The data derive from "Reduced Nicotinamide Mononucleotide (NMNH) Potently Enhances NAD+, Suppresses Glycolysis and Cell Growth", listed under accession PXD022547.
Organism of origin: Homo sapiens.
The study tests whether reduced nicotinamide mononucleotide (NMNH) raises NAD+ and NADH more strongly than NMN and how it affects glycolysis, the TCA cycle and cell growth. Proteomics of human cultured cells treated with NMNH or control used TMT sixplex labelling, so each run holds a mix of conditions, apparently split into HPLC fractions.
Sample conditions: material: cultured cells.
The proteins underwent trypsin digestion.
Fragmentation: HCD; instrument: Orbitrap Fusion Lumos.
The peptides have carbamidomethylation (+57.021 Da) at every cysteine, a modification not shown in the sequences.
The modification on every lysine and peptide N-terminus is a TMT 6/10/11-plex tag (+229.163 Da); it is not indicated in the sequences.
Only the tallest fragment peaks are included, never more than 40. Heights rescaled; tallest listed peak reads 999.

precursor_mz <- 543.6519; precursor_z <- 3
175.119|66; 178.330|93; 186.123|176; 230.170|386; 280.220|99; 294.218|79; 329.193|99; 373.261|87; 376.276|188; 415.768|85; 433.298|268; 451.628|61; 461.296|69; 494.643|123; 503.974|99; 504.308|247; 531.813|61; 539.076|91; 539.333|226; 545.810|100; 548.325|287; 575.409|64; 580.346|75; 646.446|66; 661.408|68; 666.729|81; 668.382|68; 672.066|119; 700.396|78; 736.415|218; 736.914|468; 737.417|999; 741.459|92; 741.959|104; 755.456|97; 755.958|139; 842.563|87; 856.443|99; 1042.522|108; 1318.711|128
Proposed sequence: KWGMEYK, 0.99
Precursor mass error: -1.6 ppm; Explained intensity: 22%; Bond coverage: 6 of 6; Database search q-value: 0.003; Species: Homo sapiens
Ion assignments: 376.276 y(1), 539.333 y(2), 668.382 y(3), 856.443 y(5), 1042.522 y(6), 294.218 b(1)^2+, 415.768 b(3)^2+, 545.810 b(5)^2+, 230.170 cleaved tag